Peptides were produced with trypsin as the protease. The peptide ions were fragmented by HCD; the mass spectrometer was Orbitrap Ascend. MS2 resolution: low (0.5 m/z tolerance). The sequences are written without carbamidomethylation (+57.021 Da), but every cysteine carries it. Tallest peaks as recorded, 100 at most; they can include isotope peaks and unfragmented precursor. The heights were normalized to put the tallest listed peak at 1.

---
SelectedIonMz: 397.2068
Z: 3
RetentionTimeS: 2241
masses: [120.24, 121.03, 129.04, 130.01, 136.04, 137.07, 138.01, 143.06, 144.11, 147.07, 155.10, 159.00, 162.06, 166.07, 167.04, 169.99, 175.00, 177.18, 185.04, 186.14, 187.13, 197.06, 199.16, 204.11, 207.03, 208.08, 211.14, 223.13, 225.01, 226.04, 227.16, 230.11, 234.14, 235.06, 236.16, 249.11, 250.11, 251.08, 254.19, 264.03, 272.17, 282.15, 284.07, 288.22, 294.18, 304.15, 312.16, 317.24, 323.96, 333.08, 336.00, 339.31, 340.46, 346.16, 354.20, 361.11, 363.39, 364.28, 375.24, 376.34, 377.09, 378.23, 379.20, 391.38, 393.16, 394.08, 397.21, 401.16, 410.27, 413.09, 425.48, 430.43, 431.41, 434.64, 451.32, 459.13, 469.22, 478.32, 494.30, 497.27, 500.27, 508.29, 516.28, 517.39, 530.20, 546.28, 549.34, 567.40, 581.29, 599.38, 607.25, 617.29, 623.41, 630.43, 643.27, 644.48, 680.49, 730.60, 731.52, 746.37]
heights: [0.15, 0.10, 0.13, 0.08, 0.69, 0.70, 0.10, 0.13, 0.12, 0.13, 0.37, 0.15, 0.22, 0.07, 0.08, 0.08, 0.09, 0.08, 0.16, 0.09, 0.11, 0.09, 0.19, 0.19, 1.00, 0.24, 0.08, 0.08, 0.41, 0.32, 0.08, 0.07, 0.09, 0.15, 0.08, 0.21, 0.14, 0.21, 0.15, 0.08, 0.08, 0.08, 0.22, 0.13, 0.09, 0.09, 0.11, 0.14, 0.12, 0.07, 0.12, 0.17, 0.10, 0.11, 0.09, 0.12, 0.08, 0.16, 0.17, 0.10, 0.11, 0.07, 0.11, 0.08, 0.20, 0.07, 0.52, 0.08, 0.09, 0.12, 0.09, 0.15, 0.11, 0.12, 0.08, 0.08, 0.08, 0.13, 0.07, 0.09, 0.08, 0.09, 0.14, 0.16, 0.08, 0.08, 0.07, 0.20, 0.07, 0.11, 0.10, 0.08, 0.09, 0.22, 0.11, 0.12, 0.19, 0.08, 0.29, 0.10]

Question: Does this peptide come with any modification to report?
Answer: Yes, the peptide has a heavy SILAC label on K11.

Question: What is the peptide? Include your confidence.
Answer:
1. SFSHSFSALAK(+8) | firm

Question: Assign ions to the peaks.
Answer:
- 155.10: y(1)
- 339.31: y(3)
- 410.27: y(4)
- 497.27: y(5)
- 644.48: y(6)
- 731.52: y(7)
- 478.32: y(9)++
- 235.06: b(2)
- 459.13: b(4)
- 230.11: b(4)++
- 546.28: b(5)
- 137.07: y(1)-H2O
- 207.03: a(2)
- 294.18: a(3)
- 120.24: imm. F

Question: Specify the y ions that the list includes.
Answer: y1, y3, y4, y5, y6, y7 and y9.

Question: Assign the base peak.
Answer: The identity of the m/z 207.03 peak is a(2): the first 2 residues (SF), charge 1+, minus CO.

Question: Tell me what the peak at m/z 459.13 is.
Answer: Peak m/z 459.13 -> b(4): the first 4 residues (SFSH), charge 1+.